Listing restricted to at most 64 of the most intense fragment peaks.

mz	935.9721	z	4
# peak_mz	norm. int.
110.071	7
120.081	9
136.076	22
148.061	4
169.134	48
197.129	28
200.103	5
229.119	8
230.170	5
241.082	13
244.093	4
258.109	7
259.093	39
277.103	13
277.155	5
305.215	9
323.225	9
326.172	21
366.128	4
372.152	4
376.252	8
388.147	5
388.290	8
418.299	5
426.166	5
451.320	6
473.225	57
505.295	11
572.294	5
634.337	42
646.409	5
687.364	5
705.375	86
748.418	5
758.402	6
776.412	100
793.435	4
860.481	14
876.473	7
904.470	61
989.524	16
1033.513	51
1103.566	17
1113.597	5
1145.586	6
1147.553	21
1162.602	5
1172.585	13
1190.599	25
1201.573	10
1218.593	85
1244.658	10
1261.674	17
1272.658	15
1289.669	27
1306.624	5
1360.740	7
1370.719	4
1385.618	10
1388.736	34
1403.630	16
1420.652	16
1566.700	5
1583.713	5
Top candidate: [+304.2071]-AEEAAQENASDYLAIPSENK[+304.2071]ENSVVPVEE, probability 0.99
From protein: Sodium channel regulatory subunit beta-3 (Scn3b, Q9JK00)
Protein's organism: Rattus norvegicus
Measured neutral mass: 3739.859 Da
Order not fixed by the main ion series: S10-D11, L13-V24, P26-V27
Assigned peaks: 136.076 Imm-Y, 148.061 y1, 169.134 int. VP-CO, 197.129 int. VP, 200.103 int. AQ, 229.119 int. VE, 244.093 int. EN, 258.109 int. QE, 259.093 y2-H2O, 277.103 y2, 277.155 int. YL, 305.215 whole tag, 326.172 int. PVE, 366.128 int. SDY, 372.152 int. QEN, 376.252 b1, 388.147 int. NASD, 473.225 y4, 505.295 b2, 572.294 y5, 634.337 b3, 687.364 b4-H2O, 705.375 b4, 748.418 a5, 776.412 b5, 860.481 int. PSENK[+304.2071], 876.473 a6, 904.470 b6, 989.524 int. PSENK[+304.2071]E, 1033.513 b7, 1147.553 b8, 1190.599 a9, 1201.573 b9-NH3, 1218.593 b9, 1403.630 b11-NH3, 1420.652 b11, 1566.700 b12-NH3, 1583.713 b12

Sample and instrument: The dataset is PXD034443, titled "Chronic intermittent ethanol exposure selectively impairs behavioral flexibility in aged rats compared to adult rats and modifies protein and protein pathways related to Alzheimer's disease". Sampled organism(s): Rattus norvegicus. Recorded for this sample: material: hippocampus; time: aged (70 weeks old at start); tmt mix: ethanol gavage and water gavage rats; fraction: 8. Proteins were subjected to digestion with trypsin. The instrument used was Q Exactive HF.